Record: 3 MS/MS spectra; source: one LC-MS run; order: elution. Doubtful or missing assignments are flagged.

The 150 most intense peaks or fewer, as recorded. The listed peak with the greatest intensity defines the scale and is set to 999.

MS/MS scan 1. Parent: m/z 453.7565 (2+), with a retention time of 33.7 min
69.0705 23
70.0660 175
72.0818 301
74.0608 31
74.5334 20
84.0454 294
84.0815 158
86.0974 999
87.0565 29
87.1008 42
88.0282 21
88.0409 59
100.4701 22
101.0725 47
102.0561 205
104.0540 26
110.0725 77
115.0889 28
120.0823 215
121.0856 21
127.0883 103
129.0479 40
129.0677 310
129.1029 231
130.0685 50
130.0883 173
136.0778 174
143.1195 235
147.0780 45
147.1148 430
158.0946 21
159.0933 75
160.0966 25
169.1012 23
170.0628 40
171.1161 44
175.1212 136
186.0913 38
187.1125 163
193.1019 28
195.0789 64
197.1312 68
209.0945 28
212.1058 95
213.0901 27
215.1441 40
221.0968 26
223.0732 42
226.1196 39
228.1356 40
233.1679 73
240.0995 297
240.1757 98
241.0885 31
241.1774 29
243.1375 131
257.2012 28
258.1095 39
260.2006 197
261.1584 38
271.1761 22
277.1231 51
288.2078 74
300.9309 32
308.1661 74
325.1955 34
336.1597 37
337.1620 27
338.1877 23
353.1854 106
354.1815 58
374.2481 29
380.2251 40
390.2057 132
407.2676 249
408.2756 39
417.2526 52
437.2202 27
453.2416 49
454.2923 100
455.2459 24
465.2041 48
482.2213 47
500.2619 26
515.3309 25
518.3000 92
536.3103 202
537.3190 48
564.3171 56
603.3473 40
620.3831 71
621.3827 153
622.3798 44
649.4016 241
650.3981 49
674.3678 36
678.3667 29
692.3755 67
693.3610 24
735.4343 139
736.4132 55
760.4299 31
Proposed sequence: QEIEFLK
Reliability: firm, 98%
Other contenders: none
Cleavages seen: 5 of 6
Neutral mass: 905.498 Da
Peptide ends: one end was not made by the enzyme
Fragment annotation: 84.0454: imm(E-H2O), 84.0815: imm(K-NH3), 86.0974: imm(L/I), 87.1008: imm(L/I) M+1, 101.0725: a1, 102.0561: imm(E), 120.0823: imm(F), 121.0856: imm(F) M+1, 129.1029: y1-H2O, 130.0883: y1-NH3, 147.1148: y1, 240.0995: b2-H2O, 258.1095: b2, 260.2006: y2, 325.1955: y5++, 353.1854: b3-H2O, 390.2057: int(IEF), 407.2676: y3, 482.2213: b4-H2O, 518.3000: y4-H2O, 536.3103: y4, 649.4016: y5, 760.4299: y6-H2O

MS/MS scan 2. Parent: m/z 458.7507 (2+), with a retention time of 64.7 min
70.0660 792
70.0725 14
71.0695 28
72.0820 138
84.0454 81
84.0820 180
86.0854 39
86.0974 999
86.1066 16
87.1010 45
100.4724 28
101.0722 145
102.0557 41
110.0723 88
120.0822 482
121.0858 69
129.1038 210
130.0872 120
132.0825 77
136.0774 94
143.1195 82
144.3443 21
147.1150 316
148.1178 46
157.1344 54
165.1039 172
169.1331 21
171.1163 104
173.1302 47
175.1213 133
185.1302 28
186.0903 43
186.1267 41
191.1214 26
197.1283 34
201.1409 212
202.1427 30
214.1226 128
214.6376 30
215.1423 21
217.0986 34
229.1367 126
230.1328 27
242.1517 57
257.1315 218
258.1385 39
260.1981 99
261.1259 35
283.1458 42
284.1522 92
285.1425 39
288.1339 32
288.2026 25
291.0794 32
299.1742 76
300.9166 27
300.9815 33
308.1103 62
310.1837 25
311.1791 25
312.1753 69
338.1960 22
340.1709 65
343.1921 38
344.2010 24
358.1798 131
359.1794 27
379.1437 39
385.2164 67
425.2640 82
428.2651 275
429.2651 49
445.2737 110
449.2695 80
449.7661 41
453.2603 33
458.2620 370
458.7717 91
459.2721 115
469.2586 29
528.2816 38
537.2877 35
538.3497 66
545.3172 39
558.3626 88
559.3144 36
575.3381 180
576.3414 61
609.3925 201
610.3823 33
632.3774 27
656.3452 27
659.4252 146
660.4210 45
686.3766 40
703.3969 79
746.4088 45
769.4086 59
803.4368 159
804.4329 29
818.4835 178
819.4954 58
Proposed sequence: FC[Carbamidomethyl]ALIHR
Reliability: fair, 80%
Other contenders: FC[Carbamidomethyl]AILHR (speculative, 5%)
Neutral mass: 915.487 Da
Fragment annotation (best match): 86.0974: imm(L/I), 87.1010: imm(L/I) M+1, 110.0723: imm(H), 120.0822: imm(F), 121.0858: imm(F) M+1, 175.1213: y1, 308.1103: b2, 312.1753: y2, 379.1437: b3, 385.2164: y6++, 425.2640: y3, 538.3497: y4, 609.3925: y5, 769.4086: y6

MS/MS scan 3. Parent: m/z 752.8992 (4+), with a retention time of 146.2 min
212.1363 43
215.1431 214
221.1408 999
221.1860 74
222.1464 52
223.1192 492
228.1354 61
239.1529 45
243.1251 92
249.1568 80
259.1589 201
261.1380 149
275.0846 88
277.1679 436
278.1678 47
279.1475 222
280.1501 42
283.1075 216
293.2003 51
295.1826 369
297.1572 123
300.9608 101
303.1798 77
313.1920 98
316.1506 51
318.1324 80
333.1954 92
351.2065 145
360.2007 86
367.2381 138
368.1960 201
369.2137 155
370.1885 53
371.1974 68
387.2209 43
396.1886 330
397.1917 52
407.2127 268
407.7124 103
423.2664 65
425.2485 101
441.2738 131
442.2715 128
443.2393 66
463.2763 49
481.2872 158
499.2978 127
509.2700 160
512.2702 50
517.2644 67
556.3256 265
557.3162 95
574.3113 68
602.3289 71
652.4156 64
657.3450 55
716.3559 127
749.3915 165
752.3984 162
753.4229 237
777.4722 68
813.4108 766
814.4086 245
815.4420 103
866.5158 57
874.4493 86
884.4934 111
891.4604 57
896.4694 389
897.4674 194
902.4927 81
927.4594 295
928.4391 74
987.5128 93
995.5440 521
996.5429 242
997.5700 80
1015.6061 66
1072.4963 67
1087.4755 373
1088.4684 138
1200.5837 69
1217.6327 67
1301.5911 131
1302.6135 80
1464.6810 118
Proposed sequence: TILNPIYSITTDVLYTIC[Carbamidomethyl]NPC[Carbamidomethyl]GPVQR
Reliability: firm, 99%
Other contenders: none
Cleavages seen: 15 of 25
Neutral mass: 3007.568 Da
Peptide ends: one end was not made by the enzyme
Fragment annotation: 215.1431: b2, 303.1798: y2, 316.1506: int(TDV), 318.1324: int(TTD), 407.2127: y7++, 407.7124: y7++ M+1, 425.2485: b4-NH3, 442.2715: b4, 499.2978: y4, 556.3256: y5, 652.4156: b6, 716.3559: y6, 813.4108: y7, 814.4086: y7 M+1, 884.4934: b8-H2O, 902.4927: b8, 927.4594: y8, 997.5700: b9-H2O, 1015.6061: b9, 1087.4755: y9, 1200.5837: y10, 1301.5911: y11, 1464.6810: y12

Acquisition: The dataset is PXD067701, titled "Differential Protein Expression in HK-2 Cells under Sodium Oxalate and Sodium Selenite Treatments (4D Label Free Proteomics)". The sample was obtained from Homo sapiens. Conditions of this sample: strain: HK-2; material: cells. Protease for the digest: trypsin. Instrument and fragmentation method: Q Exactive, HCD.